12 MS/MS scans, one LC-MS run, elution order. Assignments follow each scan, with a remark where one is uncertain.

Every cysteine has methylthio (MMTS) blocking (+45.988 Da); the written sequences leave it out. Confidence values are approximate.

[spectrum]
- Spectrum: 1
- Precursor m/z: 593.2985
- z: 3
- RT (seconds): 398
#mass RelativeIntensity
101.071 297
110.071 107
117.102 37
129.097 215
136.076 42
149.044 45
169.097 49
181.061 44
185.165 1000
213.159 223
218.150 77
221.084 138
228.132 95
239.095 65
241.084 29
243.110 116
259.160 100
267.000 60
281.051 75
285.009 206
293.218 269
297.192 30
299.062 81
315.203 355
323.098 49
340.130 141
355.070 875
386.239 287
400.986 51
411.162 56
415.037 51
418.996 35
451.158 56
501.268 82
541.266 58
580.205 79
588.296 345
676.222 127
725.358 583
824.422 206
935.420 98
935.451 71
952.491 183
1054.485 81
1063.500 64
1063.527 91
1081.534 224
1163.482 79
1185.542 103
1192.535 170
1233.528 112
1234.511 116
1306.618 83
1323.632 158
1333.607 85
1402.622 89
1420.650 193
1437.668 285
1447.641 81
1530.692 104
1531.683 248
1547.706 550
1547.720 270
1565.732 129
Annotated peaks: 218.150 is y2+ +AK | 315.203 is y3+ +P | 386.239 is y4+ +A | 501.268 is y5+ +D | 588.296 is y6+ +S | 725.358 is y7+ +H | 824.422 is y8+ +V | 952.491 is y9+ +Q | 1081.534 is y10+ +E | 541.266 is y10++ | 1323.632 is y12+ +NQ | 1437.668 is y13+ +N | 1565.732 is y14+ +Q | 213.159 is b2+ +LV | 297.192 is y3-H2O+ | 935.451 is y9-NH3+ | 1063.527 is y10-H2O+ | 1306.618 is y12-NH3+ | 1420.650 is y13-NH3+ | 1547.720 is y14-H2O+ | 185.165 is a2+ | 169.097 is internal AP | 228.132 is internal VQ | 243.110 is internal QN | 411.162 is internal HSDA | 101.071 is immonium Q | 110.071 is immonium H
Putative peptide: LVQNNQEQVHSDAPAK
Assignment confidence: secure
Modifications: none; Mass error: -1.0 ppm; Bond coverage: 12 of 15; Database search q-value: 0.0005

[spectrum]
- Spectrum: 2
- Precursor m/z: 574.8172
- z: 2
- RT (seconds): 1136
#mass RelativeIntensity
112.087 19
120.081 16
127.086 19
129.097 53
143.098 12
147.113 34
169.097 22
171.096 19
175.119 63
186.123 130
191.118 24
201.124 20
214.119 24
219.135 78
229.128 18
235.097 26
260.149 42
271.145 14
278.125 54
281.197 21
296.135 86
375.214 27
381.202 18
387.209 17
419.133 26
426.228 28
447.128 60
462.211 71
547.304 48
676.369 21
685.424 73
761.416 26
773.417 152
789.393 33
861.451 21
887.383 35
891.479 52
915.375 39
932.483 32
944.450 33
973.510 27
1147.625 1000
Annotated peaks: 175.119 is y1+ +R | 676.369 is y6+ | 773.417 is y7+ +P | 387.209 is y7++ | 375.214 is b3+ +AFR | 789.393 is b7+ | 973.510 is b9+ +LA | 229.128 is y2-NH3+ | 191.118 is a2+ | 1147.625 is precursor+ | 112.087 is immonium R-NH3 | 120.081 is immonium F
Putative peptide: AFRPETSLAR picked at isotope +1
Assignment confidence: favoured

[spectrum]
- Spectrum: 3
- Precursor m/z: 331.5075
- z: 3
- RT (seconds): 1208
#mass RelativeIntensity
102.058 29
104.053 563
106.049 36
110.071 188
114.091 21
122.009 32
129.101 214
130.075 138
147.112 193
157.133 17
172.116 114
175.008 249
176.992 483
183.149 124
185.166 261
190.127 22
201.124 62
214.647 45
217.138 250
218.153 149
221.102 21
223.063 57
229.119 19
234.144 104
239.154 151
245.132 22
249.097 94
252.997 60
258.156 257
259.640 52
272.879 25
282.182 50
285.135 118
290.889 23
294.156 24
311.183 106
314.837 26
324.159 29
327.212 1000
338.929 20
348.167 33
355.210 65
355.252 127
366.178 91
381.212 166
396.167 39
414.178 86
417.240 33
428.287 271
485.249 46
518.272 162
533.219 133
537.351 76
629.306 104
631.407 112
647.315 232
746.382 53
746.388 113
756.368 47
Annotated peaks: 147.112 is y1+ +K | 234.144 is y2+ +S | 381.212 is y3+ +F | 518.272 is y4+ +H | 259.640 is y4++ | 647.315 is y5+ +E | 324.159 is y5++ | 746.382 is y6+ +V | 245.132 is b2+ +ML | 129.101 is y1-H2O+ | 629.306 is y5-H2O+ | 217.138 is a2+ | 348.167 is internal VEH-H2O | 366.178 is internal VEH | 396.167 is internal EHF-H2O | 414.178 is internal EHF | 104.053 is immonium M | 110.071 is immonium H
Putative peptide: MLVEHFSK picked at isotope +2
Assignment confidence: probable
Modifications: none; Bond coverage: 6 of 7; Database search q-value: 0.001

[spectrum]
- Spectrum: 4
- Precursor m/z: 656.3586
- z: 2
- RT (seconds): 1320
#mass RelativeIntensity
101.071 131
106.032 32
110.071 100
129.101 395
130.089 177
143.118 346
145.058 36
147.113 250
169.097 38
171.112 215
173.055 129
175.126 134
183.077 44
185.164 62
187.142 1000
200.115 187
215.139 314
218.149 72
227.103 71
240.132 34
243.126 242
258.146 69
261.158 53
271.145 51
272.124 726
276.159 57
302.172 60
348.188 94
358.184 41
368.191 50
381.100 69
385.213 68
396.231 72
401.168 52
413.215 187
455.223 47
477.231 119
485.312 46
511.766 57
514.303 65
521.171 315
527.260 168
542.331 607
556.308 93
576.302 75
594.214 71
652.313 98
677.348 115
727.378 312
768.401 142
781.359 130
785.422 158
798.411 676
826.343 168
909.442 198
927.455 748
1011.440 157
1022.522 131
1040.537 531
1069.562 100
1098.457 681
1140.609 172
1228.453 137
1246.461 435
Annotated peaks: 147.113 is y1+ +K | 542.331 is y5+ | 785.422 is y7+ +QD | 1069.562 is y10+ +GNI | 1140.609 is y11+ +A | 171.112 is b2+ +AV | 413.215 is b5+ +AGN | 129.101 is y1-H2O+ | 130.089 is y1-NH3+ | 258.146 is y2-NH3+ | 768.401 is y7-NH3+ | 143.118 is a2+ | 101.071 is immonium Q
Putative peptide: AVAGNIQDPGLQK picked at isotope +1
Assignment confidence: secure
Modifications: none; Bond coverage: 6 of 12; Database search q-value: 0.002

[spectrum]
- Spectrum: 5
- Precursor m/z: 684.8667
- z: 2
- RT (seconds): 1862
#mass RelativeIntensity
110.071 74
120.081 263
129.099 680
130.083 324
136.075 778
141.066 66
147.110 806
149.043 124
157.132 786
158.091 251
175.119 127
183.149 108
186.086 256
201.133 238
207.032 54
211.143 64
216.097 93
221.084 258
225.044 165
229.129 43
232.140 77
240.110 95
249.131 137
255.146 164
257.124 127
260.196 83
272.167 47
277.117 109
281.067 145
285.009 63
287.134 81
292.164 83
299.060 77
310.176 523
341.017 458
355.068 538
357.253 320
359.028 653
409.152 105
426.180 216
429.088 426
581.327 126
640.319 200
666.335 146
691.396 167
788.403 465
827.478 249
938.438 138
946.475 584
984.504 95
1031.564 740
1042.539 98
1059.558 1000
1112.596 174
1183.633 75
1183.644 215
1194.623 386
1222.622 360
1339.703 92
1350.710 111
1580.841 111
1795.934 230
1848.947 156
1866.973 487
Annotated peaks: 310.176 is y2+ +YK | 581.327 is y5+ +SAL | 1112.596 is y9+ | 1183.644 is y10+ +A | 186.086 is b2+ +NA | 257.124 is b3+ +A | 788.403 is b7+ | 946.475 is b9+ +SA | 1059.558 is b10+ +L | 1222.622 is b11+ +Y | 292.164 is y2-H2O+ | 1042.539 is b10-NH3+ | 158.091 is a2+ | 229.129 is a3+ | 1031.564 is a10+ | 1194.623 is a11+ | 120.081 is immonium F | 136.075 is immonium Y
Putative peptide: NAAFIRN(+0.98)SALYK
Assignment confidence: secure
Modifications: deamidation on N7; Mass error: -0.7 ppm; Bond coverage: 6 of 11; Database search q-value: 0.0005

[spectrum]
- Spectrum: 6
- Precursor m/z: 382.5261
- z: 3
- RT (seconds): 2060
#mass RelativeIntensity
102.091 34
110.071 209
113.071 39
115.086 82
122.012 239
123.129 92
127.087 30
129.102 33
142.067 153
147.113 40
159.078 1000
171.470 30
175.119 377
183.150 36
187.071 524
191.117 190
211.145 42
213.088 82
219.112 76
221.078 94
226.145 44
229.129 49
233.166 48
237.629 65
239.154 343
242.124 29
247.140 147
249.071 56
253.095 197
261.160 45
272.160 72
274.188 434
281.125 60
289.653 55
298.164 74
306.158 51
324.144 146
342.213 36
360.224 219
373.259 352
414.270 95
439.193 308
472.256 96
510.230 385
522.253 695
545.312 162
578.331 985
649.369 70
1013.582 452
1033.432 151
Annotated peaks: 175.119 is y1+ +R | 274.188 is y2+ +V | 373.259 is y3+ +V | 522.253 is y4+ +C | 439.193 is b4+ | 510.230 is b5+ +A | 306.158 is b3-H2O+ | 110.071 is immonium H
Putative peptide: SVHDALCVVR picked at isotope +1
Assignment confidence: secure
Modifications: only the fixed ones; Bond coverage: 6 of 9; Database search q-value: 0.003

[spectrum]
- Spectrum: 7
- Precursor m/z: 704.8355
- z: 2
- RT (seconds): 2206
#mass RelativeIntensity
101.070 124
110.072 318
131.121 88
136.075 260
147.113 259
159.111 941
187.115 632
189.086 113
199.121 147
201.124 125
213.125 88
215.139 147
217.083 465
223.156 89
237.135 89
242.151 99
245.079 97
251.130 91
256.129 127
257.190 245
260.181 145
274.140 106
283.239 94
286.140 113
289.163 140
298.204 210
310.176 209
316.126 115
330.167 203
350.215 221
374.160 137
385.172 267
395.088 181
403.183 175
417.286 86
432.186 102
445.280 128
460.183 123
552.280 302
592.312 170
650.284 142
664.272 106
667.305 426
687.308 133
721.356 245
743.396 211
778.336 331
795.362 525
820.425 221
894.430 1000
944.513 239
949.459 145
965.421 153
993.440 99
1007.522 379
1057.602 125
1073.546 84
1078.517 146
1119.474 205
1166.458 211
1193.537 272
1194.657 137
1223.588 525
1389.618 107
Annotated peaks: 147.113 is y1+ +K | 592.312 is y5+ | 721.356 is y6+ +E | 820.425 is y7+ +V | 949.459 is y8+ +E | 1078.517 is y9+ +E | 1193.537 is y10+ +D | 215.139 is b2+ +LT | 330.167 is b3+ +D
Putative peptide: LTDEEVESMNLK picked at isotope +1
Assignment confidence: probable
Modifications: none; Bond coverage: 7 of 11; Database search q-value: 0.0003

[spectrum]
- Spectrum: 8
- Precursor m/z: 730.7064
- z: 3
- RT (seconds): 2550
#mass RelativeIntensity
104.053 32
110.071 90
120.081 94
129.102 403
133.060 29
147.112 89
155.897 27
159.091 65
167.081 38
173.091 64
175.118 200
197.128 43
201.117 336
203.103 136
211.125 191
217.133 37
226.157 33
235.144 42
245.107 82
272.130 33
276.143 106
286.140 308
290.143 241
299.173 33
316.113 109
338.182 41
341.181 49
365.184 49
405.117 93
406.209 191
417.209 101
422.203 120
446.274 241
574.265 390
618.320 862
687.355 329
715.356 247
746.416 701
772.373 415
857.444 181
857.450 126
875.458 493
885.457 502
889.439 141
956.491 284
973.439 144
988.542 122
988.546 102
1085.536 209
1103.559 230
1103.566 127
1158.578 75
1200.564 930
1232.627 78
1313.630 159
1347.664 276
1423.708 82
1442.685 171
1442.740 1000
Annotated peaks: 175.118 is y1+ +R | 446.274 is y4+ +VTA | 618.320 is y6+ +GD | 746.416 is y7+ +K | 875.458 is y8+ +E | 988.542 is y9+ +I | 1103.566 is y10+ +D | 1232.627 is y11+ +E | 715.356 is b6+ | 772.373 is b7+ +G | 885.457 is b8+ +L | 956.491 is b9+ +A | 1085.536 is b10+ +E | 1200.564 is b11+ +D | 1442.685 is b13+ +IE | 857.450 is y8-H2O+ | 687.355 is a6+ | 173.091 is internal TA | 286.140 is internal DGL | 316.113 is internal AED | 120.081 is immonium F
Putative peptide: ARPFQDGLAEDIEKGDVTAR picked at isotope +2
Assignment confidence: secure
Modifications: none; Bond coverage: 11 of 19; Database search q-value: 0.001

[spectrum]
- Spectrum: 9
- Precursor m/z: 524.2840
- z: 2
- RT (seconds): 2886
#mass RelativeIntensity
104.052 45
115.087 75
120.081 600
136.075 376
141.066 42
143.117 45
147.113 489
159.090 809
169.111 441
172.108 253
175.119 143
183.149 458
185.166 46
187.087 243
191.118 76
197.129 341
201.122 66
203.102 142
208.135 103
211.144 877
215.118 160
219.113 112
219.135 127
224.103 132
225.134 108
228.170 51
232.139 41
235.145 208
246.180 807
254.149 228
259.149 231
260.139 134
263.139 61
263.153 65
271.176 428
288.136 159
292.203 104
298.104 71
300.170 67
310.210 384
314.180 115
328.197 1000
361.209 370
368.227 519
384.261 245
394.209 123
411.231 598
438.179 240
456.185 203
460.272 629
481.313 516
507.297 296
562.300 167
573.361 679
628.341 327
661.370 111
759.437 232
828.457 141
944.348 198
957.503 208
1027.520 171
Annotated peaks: 147.113 is y1+ +K | 246.180 is y2+ +V | 361.209 is y3+ +D | 460.272 is y4+ +V | 573.361 is y5+ +I | 759.437 is y6+ +W | 228.170 is y2-H2O+ | 456.185 is b4-H2O+ | 159.090 is immonium W
Putative peptide: EGTWIVDVK picked at isotope +1
Assignment confidence: secure
Modifications: none; Bond coverage: 6 of 8; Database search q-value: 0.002

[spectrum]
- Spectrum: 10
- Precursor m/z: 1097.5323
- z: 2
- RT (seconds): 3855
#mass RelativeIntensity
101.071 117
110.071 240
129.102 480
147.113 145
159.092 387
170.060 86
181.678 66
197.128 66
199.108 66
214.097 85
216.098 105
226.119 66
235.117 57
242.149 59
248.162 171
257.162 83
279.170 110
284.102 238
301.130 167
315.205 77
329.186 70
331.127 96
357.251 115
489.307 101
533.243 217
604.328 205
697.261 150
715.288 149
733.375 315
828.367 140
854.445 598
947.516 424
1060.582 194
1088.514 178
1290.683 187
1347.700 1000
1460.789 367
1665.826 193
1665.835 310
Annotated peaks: 147.113 is y1+ +K | 248.162 is y2+ +T | 489.307 is y4+ +QI | 604.328 is y5+ +D | 733.375 is y6+ +E | 947.516 is y8+ +TI | 1060.582 is y9+ +I | 1290.683 is y11+ +TE | 1347.700 is y12+ +G | 1460.789 is y13+ +L | 301.130 is b2+ +WN | 129.102 is y1-H2O+ | 284.102 is b2-NH3+ | 828.367 is b7-H2O+ | 1088.514 is precursor-NH3++ | 216.098 is internal NT | 242.149 is internal QI | 331.127 is internal NTD | 101.071 is immonium Q | 159.092 is immonium W
Putative peptide: WNTDN(+0.98)TLGTEITIEDQITK picked at isotope +1
Assignment confidence: probable
Modifications: deamidation on N5; Bond coverage: 11 of 18

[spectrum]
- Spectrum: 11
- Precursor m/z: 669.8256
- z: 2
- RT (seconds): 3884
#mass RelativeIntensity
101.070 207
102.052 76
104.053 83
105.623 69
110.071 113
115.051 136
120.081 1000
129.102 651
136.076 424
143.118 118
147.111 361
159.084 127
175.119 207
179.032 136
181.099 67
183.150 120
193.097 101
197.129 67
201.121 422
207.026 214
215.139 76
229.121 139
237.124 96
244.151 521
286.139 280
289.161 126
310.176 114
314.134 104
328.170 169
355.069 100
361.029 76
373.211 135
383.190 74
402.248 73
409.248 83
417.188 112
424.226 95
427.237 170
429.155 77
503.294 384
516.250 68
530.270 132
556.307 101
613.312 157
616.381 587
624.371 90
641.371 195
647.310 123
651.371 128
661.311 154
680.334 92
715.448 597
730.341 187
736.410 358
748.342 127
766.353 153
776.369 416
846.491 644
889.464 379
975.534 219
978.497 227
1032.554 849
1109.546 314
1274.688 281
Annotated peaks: 175.119 is y1+ +R | 289.161 is y2+ +N | 402.248 is y3+ +L | 503.294 is y4+ +T | 616.381 is y5+ +L | 715.448 is y6+ +V | 846.491 is y7+ +M | 975.534 is y8+ +E | 1032.554 is y9+ +G | 207.026 is b2+ +GC | 179.032 is a2+ | 286.139 is internal VGE | 104.053 is immonium M
Putative peptide: GCVGEMVLTLNR picked at isotope +1
Assignment confidence: secure
Modifications: only the fixed ones; Bond coverage: 10 of 11; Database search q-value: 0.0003

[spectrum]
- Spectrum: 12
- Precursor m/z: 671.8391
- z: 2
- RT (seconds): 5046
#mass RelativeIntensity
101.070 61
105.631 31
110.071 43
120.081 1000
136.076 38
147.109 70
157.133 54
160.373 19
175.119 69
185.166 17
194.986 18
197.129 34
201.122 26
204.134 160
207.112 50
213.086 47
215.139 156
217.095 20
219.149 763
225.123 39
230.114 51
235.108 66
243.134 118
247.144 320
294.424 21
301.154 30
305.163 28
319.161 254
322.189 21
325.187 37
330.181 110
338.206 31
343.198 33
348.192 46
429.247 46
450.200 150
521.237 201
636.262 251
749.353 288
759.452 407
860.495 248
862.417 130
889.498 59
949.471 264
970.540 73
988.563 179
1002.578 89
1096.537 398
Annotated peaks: 204.134 is y2+ +GK | 319.161 is y3+ +N(+0.98) | 450.200 is y4+ +M | 521.237 is y5+ +A | 636.262 is y6+ +D | 749.353 is y7+ +L | 862.417 is y8+ +L | 949.471 is y9+ +S | 1096.537 is y10+ +F | 247.144 is b2+ +FV | 219.149 is a2+ | 201.122 is internal SL | 207.112 is internal FS-CO | 217.095 is internal FS-H2O | 235.108 is internal FS | 330.181 is internal FSL-H2O | 348.192 is internal FSL | 120.081 is immonium F
Putative peptide: FVFSLLDAMN(+0.98)GK
Assignment confidence: secure
Modifications: deamidation on N10; Mass error: -0.2 ppm; Bond coverage: 9 of 11; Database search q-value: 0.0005

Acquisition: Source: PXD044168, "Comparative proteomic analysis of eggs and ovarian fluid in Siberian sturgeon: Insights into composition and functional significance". Sample species: Acipenser baerii. The protein sample was treated with trypsin for digestion. Data were collected on Orbitrap Exploris 480.